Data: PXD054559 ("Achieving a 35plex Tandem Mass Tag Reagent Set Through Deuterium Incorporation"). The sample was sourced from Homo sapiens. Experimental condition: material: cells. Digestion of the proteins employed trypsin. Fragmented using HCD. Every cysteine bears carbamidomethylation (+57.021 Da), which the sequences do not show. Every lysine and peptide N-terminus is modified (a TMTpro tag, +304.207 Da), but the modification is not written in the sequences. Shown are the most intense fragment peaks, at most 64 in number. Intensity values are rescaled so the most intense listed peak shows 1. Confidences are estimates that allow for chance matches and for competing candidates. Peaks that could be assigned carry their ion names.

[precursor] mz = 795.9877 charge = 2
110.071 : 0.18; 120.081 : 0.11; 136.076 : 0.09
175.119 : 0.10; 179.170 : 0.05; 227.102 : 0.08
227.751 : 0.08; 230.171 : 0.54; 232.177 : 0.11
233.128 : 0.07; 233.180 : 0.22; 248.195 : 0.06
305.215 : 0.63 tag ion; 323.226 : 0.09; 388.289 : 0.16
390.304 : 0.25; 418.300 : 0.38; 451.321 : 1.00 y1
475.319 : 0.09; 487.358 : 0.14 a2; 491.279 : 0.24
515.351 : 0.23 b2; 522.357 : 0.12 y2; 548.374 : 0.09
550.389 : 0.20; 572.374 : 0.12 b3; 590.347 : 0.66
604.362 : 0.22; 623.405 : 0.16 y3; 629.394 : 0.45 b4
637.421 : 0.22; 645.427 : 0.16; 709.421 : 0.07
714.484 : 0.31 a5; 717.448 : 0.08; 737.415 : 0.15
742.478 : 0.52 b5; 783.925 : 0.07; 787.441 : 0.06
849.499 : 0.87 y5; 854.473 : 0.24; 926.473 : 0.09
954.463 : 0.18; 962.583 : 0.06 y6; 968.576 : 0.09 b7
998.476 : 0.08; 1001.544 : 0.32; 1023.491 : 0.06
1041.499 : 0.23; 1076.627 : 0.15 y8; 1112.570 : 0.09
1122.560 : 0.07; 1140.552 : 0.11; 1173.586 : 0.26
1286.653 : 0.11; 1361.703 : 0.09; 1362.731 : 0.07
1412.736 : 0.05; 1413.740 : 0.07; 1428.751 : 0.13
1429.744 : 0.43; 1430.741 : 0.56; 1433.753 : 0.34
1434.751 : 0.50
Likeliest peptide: PLGGLPETAK (confidence 0.99)
PTMs: only the fixed ones
Protein match: Dystonin (DST, Q03001)
Species: Homo sapiens
Precursor neutral mass: 1589.961 Da
Stretches of unproven order: P1-L2, P6-E7